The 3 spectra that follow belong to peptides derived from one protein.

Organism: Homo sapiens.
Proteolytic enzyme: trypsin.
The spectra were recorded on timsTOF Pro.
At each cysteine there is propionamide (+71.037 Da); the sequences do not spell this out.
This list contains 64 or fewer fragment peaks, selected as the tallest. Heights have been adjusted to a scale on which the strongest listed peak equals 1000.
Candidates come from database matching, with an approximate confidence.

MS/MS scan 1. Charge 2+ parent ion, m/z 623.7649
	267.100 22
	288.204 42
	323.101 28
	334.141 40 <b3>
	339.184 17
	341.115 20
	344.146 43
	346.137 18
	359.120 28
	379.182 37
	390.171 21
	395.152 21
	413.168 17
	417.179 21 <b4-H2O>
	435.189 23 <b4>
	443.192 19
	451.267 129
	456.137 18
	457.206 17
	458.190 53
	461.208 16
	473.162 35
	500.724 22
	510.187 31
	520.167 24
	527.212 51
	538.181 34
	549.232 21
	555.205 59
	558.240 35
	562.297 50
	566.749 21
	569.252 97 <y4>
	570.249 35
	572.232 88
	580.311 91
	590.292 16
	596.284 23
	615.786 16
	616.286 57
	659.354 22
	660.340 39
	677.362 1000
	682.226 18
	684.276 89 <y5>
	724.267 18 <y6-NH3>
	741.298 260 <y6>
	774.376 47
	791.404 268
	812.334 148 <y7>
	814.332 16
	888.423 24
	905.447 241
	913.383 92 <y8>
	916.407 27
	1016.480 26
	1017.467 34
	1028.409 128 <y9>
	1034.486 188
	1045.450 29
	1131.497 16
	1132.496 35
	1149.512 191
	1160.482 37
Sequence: AFDTAGN[Deamidated]GYCR
Probability correct: 0.99

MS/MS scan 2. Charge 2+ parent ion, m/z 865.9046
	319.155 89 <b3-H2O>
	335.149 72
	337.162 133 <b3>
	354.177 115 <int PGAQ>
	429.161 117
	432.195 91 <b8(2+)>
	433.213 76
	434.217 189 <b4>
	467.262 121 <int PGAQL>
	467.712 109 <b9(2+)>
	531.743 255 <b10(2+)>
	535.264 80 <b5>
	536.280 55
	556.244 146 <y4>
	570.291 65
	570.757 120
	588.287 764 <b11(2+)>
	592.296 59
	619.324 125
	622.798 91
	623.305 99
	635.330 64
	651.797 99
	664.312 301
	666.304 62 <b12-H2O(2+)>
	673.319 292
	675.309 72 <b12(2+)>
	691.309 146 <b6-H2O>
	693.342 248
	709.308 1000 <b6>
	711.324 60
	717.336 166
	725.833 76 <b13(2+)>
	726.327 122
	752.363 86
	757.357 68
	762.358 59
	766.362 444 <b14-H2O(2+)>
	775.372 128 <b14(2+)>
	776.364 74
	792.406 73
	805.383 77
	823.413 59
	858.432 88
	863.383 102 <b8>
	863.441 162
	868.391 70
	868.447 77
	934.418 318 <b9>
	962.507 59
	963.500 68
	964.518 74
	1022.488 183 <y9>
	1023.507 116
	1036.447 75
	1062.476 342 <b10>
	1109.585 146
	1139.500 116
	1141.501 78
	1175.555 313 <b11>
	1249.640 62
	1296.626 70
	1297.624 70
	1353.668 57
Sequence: HAQPTCPGAQLCTVY
Probability correct: 0.99

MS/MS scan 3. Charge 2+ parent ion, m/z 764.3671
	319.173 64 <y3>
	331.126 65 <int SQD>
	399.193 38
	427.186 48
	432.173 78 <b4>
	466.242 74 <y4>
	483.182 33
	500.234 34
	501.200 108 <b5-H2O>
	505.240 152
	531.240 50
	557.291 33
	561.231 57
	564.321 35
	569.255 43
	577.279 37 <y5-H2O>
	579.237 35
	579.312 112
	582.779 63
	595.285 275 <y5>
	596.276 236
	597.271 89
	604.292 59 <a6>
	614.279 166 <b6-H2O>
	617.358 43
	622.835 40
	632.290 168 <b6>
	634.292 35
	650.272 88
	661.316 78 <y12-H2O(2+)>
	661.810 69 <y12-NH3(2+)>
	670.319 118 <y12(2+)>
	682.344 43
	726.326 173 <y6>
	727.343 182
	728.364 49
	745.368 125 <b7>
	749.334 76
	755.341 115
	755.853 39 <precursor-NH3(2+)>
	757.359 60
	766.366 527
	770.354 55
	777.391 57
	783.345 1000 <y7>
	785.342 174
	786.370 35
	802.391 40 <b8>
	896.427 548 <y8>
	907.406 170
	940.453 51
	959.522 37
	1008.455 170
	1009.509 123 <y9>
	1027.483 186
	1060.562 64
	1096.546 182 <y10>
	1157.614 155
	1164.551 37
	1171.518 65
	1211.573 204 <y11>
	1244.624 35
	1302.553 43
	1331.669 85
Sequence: TSQDSLLGMEFSGR
Probability correct: 0.99

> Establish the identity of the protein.
Fatty acid synthase (FASN, P49327).